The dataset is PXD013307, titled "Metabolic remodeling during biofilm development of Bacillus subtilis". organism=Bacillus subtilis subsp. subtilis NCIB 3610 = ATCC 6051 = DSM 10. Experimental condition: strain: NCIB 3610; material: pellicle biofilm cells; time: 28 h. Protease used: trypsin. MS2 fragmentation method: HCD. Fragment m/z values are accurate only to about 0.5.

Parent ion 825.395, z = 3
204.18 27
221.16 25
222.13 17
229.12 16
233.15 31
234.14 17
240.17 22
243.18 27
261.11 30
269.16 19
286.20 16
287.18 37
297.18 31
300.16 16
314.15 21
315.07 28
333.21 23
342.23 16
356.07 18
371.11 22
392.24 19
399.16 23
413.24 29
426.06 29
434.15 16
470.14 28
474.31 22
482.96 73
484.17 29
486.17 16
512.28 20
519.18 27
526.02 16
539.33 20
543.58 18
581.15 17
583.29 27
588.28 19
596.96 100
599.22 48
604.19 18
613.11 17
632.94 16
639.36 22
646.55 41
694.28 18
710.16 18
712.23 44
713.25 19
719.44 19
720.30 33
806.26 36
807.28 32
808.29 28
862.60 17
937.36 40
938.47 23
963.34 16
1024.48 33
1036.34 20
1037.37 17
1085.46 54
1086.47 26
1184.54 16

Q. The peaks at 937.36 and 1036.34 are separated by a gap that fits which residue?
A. Gap: 98.98 | Match: valine (V) | Residue mass: 99.07

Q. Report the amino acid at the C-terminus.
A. Lysine, i.e. K.

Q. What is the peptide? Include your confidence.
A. {"KQDIIDHNIDVFVMGDDWEGK": "near certain, 99%"}

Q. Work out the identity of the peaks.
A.
m/z 204.18: y2+
m/z 229.12: a2+
m/z 240.17: b2-NH3+
m/z 243.18: b4++
m/z 315.07: y3-H2O+
m/z 333.21: y3+
m/z 482.96: b8++
m/z 519.18: y4+
m/z 539.33: b9++
m/z 596.96: b10++
m/z 646.55: b11++
m/z 720.30: b12++
m/z 806.26: y7+
m/z 937.36: y8+
m/z 938.47: y8+ iso1
m/z 1036.34: y9+
m/z 1037.37: y9+ iso1

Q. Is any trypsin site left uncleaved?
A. No cut occurred after K1, so the count is 1.

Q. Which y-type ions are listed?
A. y2, y3, y4, y7, y8 and y9.

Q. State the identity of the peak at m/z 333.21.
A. The ion y3+ gives the peak at m/z 333.21; it corresponds to the last 3 residues (EGK), charge 1+.

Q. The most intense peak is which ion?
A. Peak at m/z 596.96, assigned b10++: the first 10 residues (KQDIIDHNID), charge 2+.